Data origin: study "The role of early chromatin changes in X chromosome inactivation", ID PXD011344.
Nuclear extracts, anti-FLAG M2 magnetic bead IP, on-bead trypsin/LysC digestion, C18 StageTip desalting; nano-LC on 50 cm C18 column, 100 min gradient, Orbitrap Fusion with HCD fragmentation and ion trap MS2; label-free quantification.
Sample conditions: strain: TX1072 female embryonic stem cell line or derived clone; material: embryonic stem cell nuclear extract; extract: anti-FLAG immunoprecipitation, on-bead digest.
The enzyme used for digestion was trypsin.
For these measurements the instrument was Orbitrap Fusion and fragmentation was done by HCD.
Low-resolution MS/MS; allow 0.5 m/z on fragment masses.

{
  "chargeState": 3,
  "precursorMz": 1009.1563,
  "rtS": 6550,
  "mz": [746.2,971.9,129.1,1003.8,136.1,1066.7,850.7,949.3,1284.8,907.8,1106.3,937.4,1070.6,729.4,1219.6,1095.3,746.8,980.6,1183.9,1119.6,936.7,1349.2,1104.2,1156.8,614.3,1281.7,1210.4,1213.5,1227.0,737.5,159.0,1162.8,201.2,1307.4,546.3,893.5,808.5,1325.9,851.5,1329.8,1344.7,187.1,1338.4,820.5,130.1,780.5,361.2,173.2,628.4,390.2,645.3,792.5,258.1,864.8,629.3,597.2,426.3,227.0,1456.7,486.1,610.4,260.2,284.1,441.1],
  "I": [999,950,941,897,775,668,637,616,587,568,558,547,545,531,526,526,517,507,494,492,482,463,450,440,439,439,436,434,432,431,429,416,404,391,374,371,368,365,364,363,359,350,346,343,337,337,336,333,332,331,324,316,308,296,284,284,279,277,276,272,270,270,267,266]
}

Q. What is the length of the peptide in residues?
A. The peptide has 25 residues.

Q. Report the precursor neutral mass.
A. That works out to 3024.447 Da: (m/z − 1.00728) × 3.

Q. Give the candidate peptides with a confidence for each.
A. {"LSQEMDLHIEEMLKDFSENDFLTIK": "confident"}

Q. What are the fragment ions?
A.
m/z 260.2: y_2
m/z 361.2: y_3
m/z 1066.7: y_9
m/z 1213.5: y_10
m/z 1219.6: y_20^2
m/z 1284.8: y_21^2
m/z 1349.2: y_22^2
m/z 201.2: b_2
m/z 980.6: b_16^2
m/z 129.1: y_1-18
m/z 441.1: b_4-17
m/z 173.2: a_2
m/z 850.7: y_7 or y_14^2

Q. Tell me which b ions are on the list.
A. b2 and b16.